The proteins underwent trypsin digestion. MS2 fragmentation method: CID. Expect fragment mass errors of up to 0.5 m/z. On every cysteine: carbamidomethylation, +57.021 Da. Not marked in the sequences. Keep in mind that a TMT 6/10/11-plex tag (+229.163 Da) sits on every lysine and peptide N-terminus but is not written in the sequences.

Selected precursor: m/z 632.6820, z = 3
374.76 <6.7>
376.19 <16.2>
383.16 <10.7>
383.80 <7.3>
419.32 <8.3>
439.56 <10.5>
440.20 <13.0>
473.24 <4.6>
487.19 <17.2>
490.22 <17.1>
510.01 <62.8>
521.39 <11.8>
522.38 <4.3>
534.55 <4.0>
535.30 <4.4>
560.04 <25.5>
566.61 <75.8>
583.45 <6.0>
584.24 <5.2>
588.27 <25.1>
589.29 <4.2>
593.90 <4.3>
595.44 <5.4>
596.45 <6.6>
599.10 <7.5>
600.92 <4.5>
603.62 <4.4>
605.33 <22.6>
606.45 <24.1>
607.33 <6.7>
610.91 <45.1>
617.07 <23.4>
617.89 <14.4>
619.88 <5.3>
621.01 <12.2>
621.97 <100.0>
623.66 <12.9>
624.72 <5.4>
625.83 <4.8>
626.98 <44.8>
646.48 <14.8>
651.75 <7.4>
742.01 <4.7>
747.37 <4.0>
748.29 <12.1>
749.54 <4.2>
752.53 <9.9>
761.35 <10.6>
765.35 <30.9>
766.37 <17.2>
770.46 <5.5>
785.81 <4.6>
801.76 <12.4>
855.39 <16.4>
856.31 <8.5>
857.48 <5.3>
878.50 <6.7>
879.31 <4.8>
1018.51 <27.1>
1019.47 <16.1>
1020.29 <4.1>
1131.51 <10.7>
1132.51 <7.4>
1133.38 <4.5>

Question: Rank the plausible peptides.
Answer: PINTSLYLCDNK
Est. probability: 99%
Also possible: nothing close

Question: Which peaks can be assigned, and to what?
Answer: 376.19 y1; 490.22 y2; 605.33 y3; 765.35 y4; 383.16 y4^2; 878.50 y5; 521.39 y6^2; 440.20 b2; 855.39 b6; 1018.51 b7; 510.01 b7^2; 1131.51 b8; 566.61 b8^2; 646.48 b9^2; 761.35 b11^2; 473.24 y2-NH3; 588.27 y3-NH3; 747.37 y4-H2O; 748.29 y4-NH3; 419.32 b6-H2O^2; 626.98 parent-H2O^3; 589.29 y3-NH3 13C; 766.37 y4 13C; 856.31 b6 13C; 879.31 y5 13C; 1019.47 b7 13C; 1132.51 b8 13C